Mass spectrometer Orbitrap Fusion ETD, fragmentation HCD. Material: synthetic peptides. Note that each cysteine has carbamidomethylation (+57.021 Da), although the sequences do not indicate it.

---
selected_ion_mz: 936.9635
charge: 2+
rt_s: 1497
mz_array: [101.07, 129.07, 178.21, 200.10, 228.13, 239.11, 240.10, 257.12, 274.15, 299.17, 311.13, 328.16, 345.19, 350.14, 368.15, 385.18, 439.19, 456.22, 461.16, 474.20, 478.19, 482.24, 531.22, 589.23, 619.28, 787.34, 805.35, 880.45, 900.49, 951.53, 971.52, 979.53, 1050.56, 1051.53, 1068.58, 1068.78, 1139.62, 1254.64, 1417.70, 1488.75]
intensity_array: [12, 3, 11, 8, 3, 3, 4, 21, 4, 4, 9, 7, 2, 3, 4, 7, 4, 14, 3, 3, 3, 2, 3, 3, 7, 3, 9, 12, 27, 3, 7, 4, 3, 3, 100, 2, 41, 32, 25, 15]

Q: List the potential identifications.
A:
1. GAQQAYDAPAPSRGSVQVA (almost certain)

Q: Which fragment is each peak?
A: y9 900.49, y10 971.52, y11 1068.58, y12 1139.62, y13 1254.64, y14 1417.70, y15 1488.75, b2 129.07, b3 257.12, b4 385.18, b5 456.22, b6 619.28, b8 805.35, y3-H2O 299.17, y11-H2O 1050.56, b3-H2O 239.11, b3-NH3 240.10, b4-NH3 368.15, b5-NH3 439.19, b8-H2O 787.34, a2 101.07, int(AQ) 200.10, int(VQ) 228.13, int(AQQ) 328.16, int(AYD) 350.14, int(QAYD) 478.19

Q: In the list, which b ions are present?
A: b2, b3, b4, b5, b6 and b8.

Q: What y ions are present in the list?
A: y9, y10, y11, y12, y13, y14 and y15.

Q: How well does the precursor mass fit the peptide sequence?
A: The calculated value is m/z 936.9636, and the resulting error is -0.1 ppm.

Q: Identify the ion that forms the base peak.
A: m/z: 1068.58 | Ion: y11 | Description: the last 11 residues (PAPSRGSVQVA), charge 1+